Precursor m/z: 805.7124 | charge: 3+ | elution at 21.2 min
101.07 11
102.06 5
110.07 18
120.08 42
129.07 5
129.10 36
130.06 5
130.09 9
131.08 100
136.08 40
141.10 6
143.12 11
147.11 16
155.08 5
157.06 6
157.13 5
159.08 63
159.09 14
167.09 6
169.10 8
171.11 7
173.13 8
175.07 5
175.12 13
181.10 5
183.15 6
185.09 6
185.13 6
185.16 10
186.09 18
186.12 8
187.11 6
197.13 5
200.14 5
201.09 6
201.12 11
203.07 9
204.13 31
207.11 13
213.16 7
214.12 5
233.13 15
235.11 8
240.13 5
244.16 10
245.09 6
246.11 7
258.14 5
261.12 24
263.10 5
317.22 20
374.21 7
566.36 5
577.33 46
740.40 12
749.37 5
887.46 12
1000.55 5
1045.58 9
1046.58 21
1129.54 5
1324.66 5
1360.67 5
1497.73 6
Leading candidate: SASDTGNWVHSDGTIFYPYIGK
Probability: 0.99
Formula: C110H155N27O35
Calculated monoisotopic mass: 2414.1179 Da
Error: -1.0 ppm
Backbone bonds with an ion: 11 of 21
Neutral mass: 2414.115 Da
Explained peaks:
110.07  imm(H)
120.08  imm(F)
129.10  y1-H2O
130.09  y1-NH3
131.08  a2
136.08  imm(Y)
143.12  int(IG-CO)
147.11  y1
159.08  b2
159.09  imm(W)
171.11  int(IG)
175.07  int(SD-CO)
186.12  y2-H2O
187.11  y2-NH3
203.07  int(SD)
204.13  y2
233.13  int(YP-CO)
246.11  b3
261.12  int(YP)
317.22  y3
374.21  int(PYI)
577.33  y5
740.40  y6
749.37  y13^2
887.46  y7
1000.55  y8
1360.67  y12
1497.73  y13

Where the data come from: Proteins were cut into peptides with trypsin. Instrument = Q Exactive HF; fragmentation = HCD.